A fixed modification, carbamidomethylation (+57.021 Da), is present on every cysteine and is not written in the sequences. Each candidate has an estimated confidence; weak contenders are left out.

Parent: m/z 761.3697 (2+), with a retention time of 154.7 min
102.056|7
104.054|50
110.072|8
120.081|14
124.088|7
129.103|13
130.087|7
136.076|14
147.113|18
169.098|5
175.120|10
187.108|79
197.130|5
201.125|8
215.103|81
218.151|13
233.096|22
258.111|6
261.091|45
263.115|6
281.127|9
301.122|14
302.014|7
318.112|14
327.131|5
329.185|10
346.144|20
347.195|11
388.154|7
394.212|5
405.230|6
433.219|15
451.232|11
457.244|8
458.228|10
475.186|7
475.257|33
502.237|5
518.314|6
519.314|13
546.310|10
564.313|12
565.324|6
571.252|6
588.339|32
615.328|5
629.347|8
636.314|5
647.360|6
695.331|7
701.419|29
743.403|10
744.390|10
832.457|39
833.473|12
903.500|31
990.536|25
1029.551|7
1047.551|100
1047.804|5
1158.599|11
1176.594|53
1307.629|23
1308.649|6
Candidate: DVMEGSAMLIQEAK
Estimated confidence: almost certain
Modifications: none
Elemental formula: C63H108N16O23S2
Calculated mass: 1520.7215 Da
Precursor mass error: +2.2 ppm
Matched intensity: 73%
Backbone bonds with an ion: 12 of 13
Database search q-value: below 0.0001
Taxon: Homo sapiens
Observed mass: 1520.725 Da
Order taken from the database: D1-V2
Peak annotations: 102.056 (immonium E), 104.054 (immonium M), 129.103 (y1-H2O), 130.087 (y1-NH3), 147.113 (y1), 187.108 (a2), 201.125 (y2-NH3), 215.103 (b2), 218.151 (y2), 233.096 (internal ME-CO), 258.111 (internal QE), 261.091 (internal ME), 318.112 (internal MEG), 329.185 (y3-H2O), 346.144 (b3), 347.195 (y3), 457.244 (y4-H2O), 458.228 (y4-NH3), 475.186 (b4), 475.257 (y4), 588.339 (y5), 701.419 (y6), 832.457 (y7), 903.500 (y8), 990.536 (y9), 1029.551 (y10-H2O), 1047.551 (y10), 1176.594 (y11), 1307.629 (y12)

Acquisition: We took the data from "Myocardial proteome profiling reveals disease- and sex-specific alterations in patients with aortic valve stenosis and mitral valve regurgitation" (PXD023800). The sample comes from Homo sapiens. Conditions of this sample: run type: pooled QC; method: Q Exactive HF-X, label-free data-dependent acquisition, unfractionated. Proteins were cut into peptides with trypsin. Peptide fragmentation: HCD.